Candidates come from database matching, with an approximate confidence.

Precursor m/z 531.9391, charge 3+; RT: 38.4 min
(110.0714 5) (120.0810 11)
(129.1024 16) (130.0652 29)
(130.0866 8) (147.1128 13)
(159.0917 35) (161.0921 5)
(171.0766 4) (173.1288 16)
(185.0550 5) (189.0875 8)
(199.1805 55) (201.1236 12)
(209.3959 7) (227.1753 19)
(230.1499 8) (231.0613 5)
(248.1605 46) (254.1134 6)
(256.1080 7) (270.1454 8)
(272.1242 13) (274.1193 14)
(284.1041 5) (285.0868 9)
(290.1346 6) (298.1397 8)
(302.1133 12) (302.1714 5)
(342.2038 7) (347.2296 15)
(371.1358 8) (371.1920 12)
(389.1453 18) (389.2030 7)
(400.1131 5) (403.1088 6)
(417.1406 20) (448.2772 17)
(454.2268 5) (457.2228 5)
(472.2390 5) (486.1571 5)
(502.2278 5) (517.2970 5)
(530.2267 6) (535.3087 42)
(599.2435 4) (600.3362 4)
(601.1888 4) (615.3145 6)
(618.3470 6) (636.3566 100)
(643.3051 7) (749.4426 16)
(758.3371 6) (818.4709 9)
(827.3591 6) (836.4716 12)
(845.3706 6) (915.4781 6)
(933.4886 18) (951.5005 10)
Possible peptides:
1. LLDN[Deamidated]WDSLTSTVTK, probability 0.98
Mass error: +1.3 ppm
Measured neutral mass: 1592.795 Da
Order taken from the database: N4-W5
Assigned peaks: y1-H2O (129.1024), y1-NH3 (130.0866), y1 (147.1128), imm W (159.0917), internal TS-CO (161.0921), internal TS-H2O (171.0766), internal SL-CO (173.1288), internal TS (189.0875), a2 (199.1805), internal SL (201.1236), b2 (227.1753), y2-H2O (230.1499), internal DN[Deamidated] (231.0613), y2 (248.1605), internal TST-H2O (272.1242), internal N[Deamidated]W-CO (274.1193), internal TST (290.1346), internal N[Deamidated]W (302.1133), internal SLT (302.1714), b3 (342.2038), y3 (347.2296), internal WDS-H2O (371.1358), internal WDS (389.1453), internal SLTS (389.2030), internal DN[Deamidated]W (417.1406), y4 (448.2772), internal WDSL (502.2278), y5-H2O (517.2970), internal LDN[Deamidated]W (530.2267), y5 (535.3087), a5 (615.3145), y6-H2O (618.3470), y6 (636.3566), b5 (643.3051), y7 (749.4426), b6 (758.3371), b7-H2O (827.3591), y8 (836.4716), b7 (845.3706), y9-H2O (933.4886), y9 (951.5005)

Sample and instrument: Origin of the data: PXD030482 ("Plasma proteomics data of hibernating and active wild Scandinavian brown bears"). In terms of species, the sample is from Ursus arctos arctos. Experimental condition: material: blood plasma (EDTA); extract: 50K MWCO filter permeate. Proteins were proteolysed with trypsin. Tandem mass spectra were obtained on Q Exactive HF by means of HCD fragmentation.